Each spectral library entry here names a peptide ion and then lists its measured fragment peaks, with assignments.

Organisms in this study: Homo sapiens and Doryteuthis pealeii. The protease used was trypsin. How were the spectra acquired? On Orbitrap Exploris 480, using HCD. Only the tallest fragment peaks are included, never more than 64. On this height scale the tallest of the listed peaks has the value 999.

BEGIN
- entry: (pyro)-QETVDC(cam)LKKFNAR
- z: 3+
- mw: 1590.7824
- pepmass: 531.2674
m/z | Intensität | Zuordnung
155.081 | 63 | 
155.118 | 70 | 
157.097 | 85 | 
158.092 | 86 | y1-NH3
167.081 | 115 | 
169.097 | 76 | 
169.134 | 112 | 
172.071 | 76 | 
173.128 | 290 | 
175.118 | 497 | y1
181.097 | 70 | 
185.092 | 82 | 
185.165 | 73 | 
187.107 | 999 | 
189.087 | 61 | 
195.076 | 124 | 
201.087 | 64 | 
201.123 | 138 | 
212.103 | 88 | 
213.087 | 104 | a2
214.118 | 76 | 
215.102 | 466 | 
226.118 | 96 | 
228.134 | 61 | 
229.118 | 105 | 
232.140 | 62 | 
240.134 | 130 | 
241.081 | 93 | b2
276.064 | 152 | 
280.184 | 91 | 
288.203 | 250 | 
296.123 | 83 | 
298.139 | 74 | 
336.725 | 138 | 
342.130 | 113 | b3
361.182 | 97 | 
382.231 | 79 | y6++
395.193 | 100 | 
417.249 | 73 | 
440.558 | 63 | 
473.259 | 88 | 
476.210 | 99 | 
507.268 | 307 | y4
518.789 | 281 | y8++
521.785 | 290 | 
576.302 | 939 | y9++
602.327 | 210 | 
617.324 | 265 | y10-NH3++
618.327 | 409 | y5-NH3
625.835 | 280 | y10++
626.432 | 86 | 
635.362 | 332 | y5
652.415 | 78 | 
676.359 | 185 | y11++
713.869 | 85 | 
732.350 | 424 | 
733.354 | 728 | 
763.458 | 192 | y6
831.467 | 114 | 
845.434 | 168 | 
846.437 | 572 | 
876.543 | 102 | y7
992.605 | 72 | 
1042.561 | 172 | 
END
Estimated probability: 99%

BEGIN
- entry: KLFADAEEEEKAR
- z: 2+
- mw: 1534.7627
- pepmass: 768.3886
m/z | Intensität | Zuordnung
155.093 | 41 | 
155.117 | 42 | 
162.076 | 66 | 
175.119 | 208 | y1
187.144 | 80 | 
197.165 | 131 | 
201.123 | 75 | 
214.191 | 63 | a2
219.113 | 56 | internal FA
224.175 | 109 | b2-H2O
225.160 | 56 | b2-NH3
231.149 | 145 | 
233.164 | 54 | internal LF-CO
234.123 | 162 | 
242.186 | 170 | b2
246.156 | 83 | y2
261.159 | 43 | internal LF
262.119 | 56 | 
266.124 | 128 | 
270.156 | 55 | 
271.104 | 59 | 
334.139 | 55 | internal FAD
361.260 | 47 | a3
371.243 | 100 | b3-H2O
374.249 | 93 | y3
389.254 | 120 | b3
402.245 | 72 | 
422.213 | 55 | 
432.295 | 58 | a4
460.293 | 83 | b4
503.293 | 99 | y4
538.746 | 66 | y9++
539.303 | 83 | 
574.263 | 43 | y10++
574.765 | 51 | y10++ isotope
575.318 | 164 | b5
632.336 | 91 | y5
647.798 | 355 | y11++
668.320 | 50 | 
674.337 | 44 | 
679.305 | 44 | 
688.364 | 51 | 
704.340 | 159 | y12++
709.406 | 49 | 
759.383 | 148 | parent-H2O++
759.878 | 182 | parent-NH3++
761.378 | 202 | y6
844.417 | 81 | 
853.463 | 69 | 
890.422 | 236 | y7
961.457 | 585 | y8
964.399 | 46 | 
992.912 | 42 | 
1020.431 | 75 | 
1021.421 | 132 | 
1058.478 | 73 | y9-H2O
1068.554 | 54 | 
1076.484 | 575 | y9
1147.521 | 702 | y10
1276.575 | 41 | y11-H2O
1277.566 | 56 | y11-NH3
1294.589 | 999 | y11
1407.673 | 370 | y12
1417.657 | 47 | 
END
Estimated probability: 99%

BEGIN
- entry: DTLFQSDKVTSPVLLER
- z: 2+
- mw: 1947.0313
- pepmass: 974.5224
m/z | Intensität | Zuordnung
174.058 | 362 | 
175.118 | 488 | y1
189.086 | 115 | a2
199.071 | 279 | b2-H2O
217.081 | 327 | b2
276.134 | 167 | internal FQ
288.202 | 201 | 
303.100 | 286 | 
304.161 | 112 | y2
312.155 | 700 | b3-H2O
328.113 | 113 | 
330.165 | 476 | b3
345.224 | 357 | 
372.121 | 216 | 
390.131 | 123 | 
417.244 | 103 | y3
459.220 | 86 | b4-H2O
477.234 | 259 | b4
478.191 | 92 | internal FQSD
501.163 | 233 | 
519.176 | 117 | 
530.329 | 94 | y4
577.293 | 90 | a5
589.294 | 110 | 
590.212 | 76 | 
605.291 | 92 | b5
690.378 | 76 | 
726.449 | 370 | y6
727.897 | 136 | y13-NH3++
736.408 | 111 | y13++
773.324 | 110 | 
778.320 | 88 | 
787.324 | 133 | 
809.942 | 333 | y14++
813.479 | 379 | y7
815.387 | 875 | 
836.865 | 107 | 
837.355 | 103 | 
866.487 | 145 | y15++
914.532 | 999 | y8
917.008 | 216 | y16++
965.518 | 272 | parent-H2O++
966.013 | 368 | parent-NH3++
1001.486 | 485 | 
1013.596 | 720 | y9
1016.501 | 83 | b9-H2O
1034.513 | 293 | b9
1064.538 | 89 | 
1100.556 | 266 | 
1135.557 | 89 | b10
1141.691 | 523 | y10
1165.575 | 92 | 
1166.062 | 93 | 
1201.585 | 142 | 
1247.624 | 697 | 
1256.719 | 393 | y11
1343.749 | 907 | y12
1346.694 | 244 | 
1436.587 | 100 | 
1454.790 | 158 | y13-NH3
1471.810 | 433 | y13
1484.746 | 75 | 
1618.878 | 221 | y14
1699.832 | 96 | 
END
Estimated probability: 99%

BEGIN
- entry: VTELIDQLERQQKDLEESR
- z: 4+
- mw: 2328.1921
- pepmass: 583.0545
m/z | Intensität | Zuordnung
167.081 | 100 | 
173.128 | 420 | a2
175.118 | 149 | y1
183.112 | 199 | b2-H2O
185.091 | 61 | 
197.128 | 97 | 
199.180 | 196 | internal LI-CO
201.123 | 283 | b2
203.102 | 276 | internal TE-CO
213.086 | 72 | internal TE-H2O
215.138 | 406 | internal EL-CO
225.123 | 53 | internal EL-H2O
227.065 | 42 | 
227.175 | 48 | internal LI
229.118 | 60 | internal ID
231.097 | 407 | internal TE
241.081 | 64 | 
243.133 | 241 | internal EL
244.092 | 71 | internal DQ
262.150 | 263 | y2
312.155 | 122 | b3-H2O
330.165 | 42 | b3
333.188 | 59 | 
344.180 | 181 | internal TEL
357.177 | 63 | internal IDQ
391.192 | 104 | y3
441.197 | 81 | 
448.214 | 78 | 
459.265 | 46 | 
490.731 | 55 | 
520.234 | 99 | y4
547.945 | 73 | 
561.297 | 57 | 
591.961 | 98 | y14+++
629.655 | 140 | y15+++
633.318 | 257 | y5
634.330 | 65 | 
644.832 | 159 | y10++
667.349 | 156 | y16+++
704.362 | 90 | 
704.694 | 136 | 
709.353 | 179 | y11++
741.837 | 49 | 
744.048 | 79 | y18+++
744.331 | 115 | 
744.715 | 42 | 
748.345 | 269 | y6
757.383 | 42 | y12-NH3++
757.886 | 48 | y12-NH3++ isotope
765.894 | 224 | y12++
819.507 | 55 | 
820.921 | 58 | y13-H2O++
821.415 | 183 | y13-NH3++
829.925 | 318 | y13++
870.419 | 48 | 
876.440 | 89 | y7
878.926 | 179 | y14-NH3++
881.387 | 77 | 
887.437 | 999 | y14++
935.466 | 71 | y15-NH3++
943.979 | 582 | y15++
1000.521 | 240 | y16++
1026.529 | 61 | 
1141.552 | 45 | 
END
Estimated probability: 99%